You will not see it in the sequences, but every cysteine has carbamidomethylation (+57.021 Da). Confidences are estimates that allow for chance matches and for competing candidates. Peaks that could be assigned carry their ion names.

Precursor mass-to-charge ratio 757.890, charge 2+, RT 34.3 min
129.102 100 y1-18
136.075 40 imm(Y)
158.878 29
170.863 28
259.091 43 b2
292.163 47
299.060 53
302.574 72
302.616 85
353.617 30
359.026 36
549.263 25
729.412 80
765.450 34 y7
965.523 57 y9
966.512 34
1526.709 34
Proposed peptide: EEYKEAISYGVVK
Estimated confidence: 0.90
Modifications: none; Chemical formula: C69H107N15O23; Monoisotopic mass: 1513.7664 Da; Cleavages seen: 3 of 12; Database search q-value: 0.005; Observed mass: 1513.765 Da; Order taken from the database: Y3-K4, E5-A6, I7-K13

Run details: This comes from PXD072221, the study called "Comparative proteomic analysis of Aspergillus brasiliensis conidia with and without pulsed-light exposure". Sample origin: Aspergillus brasiliensis CBS 101740. Conditions of this sample: strain: CBS 101740; material: conidia; treatment: untreated control; dose: 0 J/cm2. Protease for the digest: trypsin. Run on Q Exactive HF.